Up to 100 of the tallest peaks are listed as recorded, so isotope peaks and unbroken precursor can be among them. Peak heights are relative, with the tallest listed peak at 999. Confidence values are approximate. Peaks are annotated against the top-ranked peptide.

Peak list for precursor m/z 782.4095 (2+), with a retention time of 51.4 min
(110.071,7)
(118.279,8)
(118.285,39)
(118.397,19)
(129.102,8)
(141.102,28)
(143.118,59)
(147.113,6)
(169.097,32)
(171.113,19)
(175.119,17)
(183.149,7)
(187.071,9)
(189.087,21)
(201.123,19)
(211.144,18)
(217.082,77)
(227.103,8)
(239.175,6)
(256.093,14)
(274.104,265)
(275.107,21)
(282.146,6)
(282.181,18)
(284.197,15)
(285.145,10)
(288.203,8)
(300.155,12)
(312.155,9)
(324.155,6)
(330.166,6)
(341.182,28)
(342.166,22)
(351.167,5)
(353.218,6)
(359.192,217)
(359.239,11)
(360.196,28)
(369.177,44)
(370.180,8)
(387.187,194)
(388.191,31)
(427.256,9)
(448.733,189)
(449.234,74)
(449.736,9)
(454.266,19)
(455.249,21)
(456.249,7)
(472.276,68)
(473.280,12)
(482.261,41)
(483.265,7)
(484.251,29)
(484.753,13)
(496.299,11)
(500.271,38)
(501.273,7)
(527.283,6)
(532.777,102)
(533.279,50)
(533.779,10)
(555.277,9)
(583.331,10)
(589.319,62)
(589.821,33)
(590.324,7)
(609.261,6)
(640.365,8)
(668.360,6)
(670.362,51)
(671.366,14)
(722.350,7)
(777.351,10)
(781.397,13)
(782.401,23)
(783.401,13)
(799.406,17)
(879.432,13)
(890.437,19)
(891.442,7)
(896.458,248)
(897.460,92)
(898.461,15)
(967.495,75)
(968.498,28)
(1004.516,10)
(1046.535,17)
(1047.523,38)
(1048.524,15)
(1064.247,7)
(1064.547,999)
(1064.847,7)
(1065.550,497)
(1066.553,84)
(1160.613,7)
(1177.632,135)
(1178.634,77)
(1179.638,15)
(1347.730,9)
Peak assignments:
110.07 imm H
141.10 int PA-28
143.12 int GI-28
169.10 int PA
171.11 int GI
175.12 y1
183.15 int LP-28
187.07 int EG
189.09 a2
211.14 int LP
217.08 b2
227.10 int PE
256.09 b3-18
274.10 b3
275.11 b3 13C
282.15 int EGI-18
282.18 int LPA
284.20 int GIL
288.20 y2
300.16 int EGI
359.19 a4
359.24 y3
360.20 a4 13C
369.18 b4-18
370.18 b4-18 13C
387.19 b4
388.19 b4 13C
448.73 y8^2+
449.23 y8^2+ 13C
449.74 y8^2+ 13C2
472.28 a5
473.28 a5 13C
482.26 b5-18
483.27 b5-18 13C
484.25 y9^2+
484.75 y9^2+ 13C
496.30 y4
500.27 b5
501.27 b5 13C
532.78 y10^2+
533.28 y10^2+ 13C
533.78 y10^2+ 13C2
583.33 y5
589.32 y11^2+
589.82 y11^2+ 13C
590.32 y11^2+ 13C2
609.26 int PESSHA
640.37 a7
668.36 b7
670.36 y6
671.37 y6 13C
799.41 y7
879.43 y8-17
896.46 y8
897.46 y8 13C
898.46 y8 13C2
967.50 y9
968.50 y9 13C
1046.54 y10-18
1047.52 y10-17
1048.52 y10-17 13C
1064.55 y10
1065.55 y10 13C
1066.55 y10 13C2
1160.61 y11-17
1177.63 y11
1178.63 y11 13C
1179.64 y11 13C2
1347.73 y13
Best hit: SEGILPAPESSHALR (prob. 99%)
Formula: C67H110N20O23; Theoretical neutral mass: 1562.8053 Da; Matched intensity: 92%; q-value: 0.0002; Residues whose order the peaks leave open: S1-E2

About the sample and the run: The protease used was trypsin. MS/MS on Orbitrap Exploris 480, fragmentation by HCD.